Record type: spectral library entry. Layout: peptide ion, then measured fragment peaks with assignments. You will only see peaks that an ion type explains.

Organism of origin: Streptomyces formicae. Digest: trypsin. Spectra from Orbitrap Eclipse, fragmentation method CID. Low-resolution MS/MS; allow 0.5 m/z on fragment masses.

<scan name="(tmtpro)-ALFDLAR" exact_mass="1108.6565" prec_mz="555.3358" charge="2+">
<mass_to_charge>175.09 342.21 359.20 376.25 456.28 474.24 489.47 546.44 621.38 636.42 734.44 751.43 752.38 864.55 935.57</mass_to_charge>
<rel>78 39 762 85 26 20 61 201 36 41 62 1000 28 101 200</rel>
<ion>"y1" "y3-NH3" "y3" "b1" "y4-H2O" "y4" "b2" "p-H2O^2+" "y5" "b3" "y6" "b4" "b4 isotope" "b5" "b6"</ion>
</scan>
ID confidence: confident, 99%

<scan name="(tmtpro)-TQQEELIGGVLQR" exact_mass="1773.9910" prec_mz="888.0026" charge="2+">
<mass_to_charge>406.22 517.31 629.38 742.50 791.37 855.48 878.98 920.42 984.58 1033.48 1113.58 1146.68 1147.65 1203.67 1241.68 1359.78 1369.74 1472.83 1600.88</mass_to_charge>
<rel>261 216 939 403 388 589 464 560 648 785 452 1000 198 290 438 609 534 304 380</rel>
<ion>"b1" "b2-NH3" "y6" "y7" "b4" "y8" "p-H2O^2+" "b5" "y9" "b6" "y10" "b7" "b7 isotope" "b8" "y11" "b10" "y12" "b11" "b12"</ion>
</scan>
ID confidence: confident, 99%

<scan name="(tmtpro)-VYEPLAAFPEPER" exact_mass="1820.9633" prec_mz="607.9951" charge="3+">
<mass_to_charge>314.12 401.19 453.78 458.77 489.29 524.75 563.80 567.47 598.34 627.35 696.35 774.42 775.35 845.45 846.40 906.54 916.41 977.58 1048.66 1049.62 1195.65</mass_to_charge>
<rel>80 46 112 36 439 1000 71 32 325 833 68 207 93 157 50 44 54 33 106 35 43</rel>
<ion>"y5^2+" "y3" "b5^2+" "y8^2+" "b6^2+" "b7^2+" "y10^2+" "b2" "b8^2+" "y5" "b3" "y6" "y6 isotope" "y7" "y7 isotope" "b5" "y8" "b6" "b7" "b7 isotope" "b8"</ion>
</scan>
ID confidence: confident, 99%